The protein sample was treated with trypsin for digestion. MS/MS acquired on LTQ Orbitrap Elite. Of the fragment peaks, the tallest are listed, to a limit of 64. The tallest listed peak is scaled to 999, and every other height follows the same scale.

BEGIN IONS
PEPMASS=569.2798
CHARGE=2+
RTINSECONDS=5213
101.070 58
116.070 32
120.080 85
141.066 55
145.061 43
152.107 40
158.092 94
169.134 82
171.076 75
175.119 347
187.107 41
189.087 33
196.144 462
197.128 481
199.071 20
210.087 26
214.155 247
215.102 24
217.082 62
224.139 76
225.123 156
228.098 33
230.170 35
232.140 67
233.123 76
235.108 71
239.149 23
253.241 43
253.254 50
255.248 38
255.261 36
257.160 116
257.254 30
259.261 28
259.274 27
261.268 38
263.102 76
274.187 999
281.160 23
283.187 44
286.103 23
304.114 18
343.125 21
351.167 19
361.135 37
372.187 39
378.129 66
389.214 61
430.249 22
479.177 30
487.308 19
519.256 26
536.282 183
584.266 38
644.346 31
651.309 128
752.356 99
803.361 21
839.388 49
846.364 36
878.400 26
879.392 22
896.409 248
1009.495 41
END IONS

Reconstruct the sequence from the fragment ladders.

The neutral mass of the precursor (m/z 569.2798, 2+) is 1136.545 Da.

y series | from C-terminus | start H2O + H+ (19.018):
y1 175.119: +156.101 = R
y2 274.187: +99.068 = V
y3 389.214: +115.027 = D
y4 536.282: +147.068 = F
y5 651.309: +115.027 = D
y6 752.356: +101.047 = T
y7 839.388: +87.032 = S
y8 896.409: +57.021 = G
y9 1009.495: +113.086 = L/I
From the last y ion up to MH+: 128.06 = Q

The peptide matched here is QLGSTDFDVR; its mass is calculated as 1136.546 Da. The masses do not tell L from I, so that choice is not read from the ladders.

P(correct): 99%
Explained peaks:
  175.119 y(1)+
  274.187 y(2)+
  389.214 y(3)+
  536.282 y(4)+
  651.309 y(5)+
  752.356 y(6)+
  839.388 y(7)+
  896.409 y(8)+
  1009.495 y(9)+
  158.092 y(1)-NH3+
  257.160 y(2)-NH3+
  372.187 y(3)-NH3+
  519.256 y(4)-NH3+
  878.400 y(8)-H2O+
  224.139 b(2)-H2O+
  225.123 b(2)-NH3+
  281.160 b(3)-H2O+
  584.266 b(6)-H2O+
  846.364 b(8)-H2O+
  101.070 a(1)+
  214.155 a(2)+
  145.061 internal GS
  171.076 internal ST-H2O
  187.107 internal DV-CO
  189.087 internal ST
  199.071 internal TD-H2O
  215.102 internal DV
  217.082 internal TD
  235.108 internal DF-CO
  263.102 internal DF
  286.103 internal STD-H2O
  304.114 internal STD
  361.135 internal GSTD
  378.129 internal DFD
  479.177 internal TDFD
  120.080 immonium F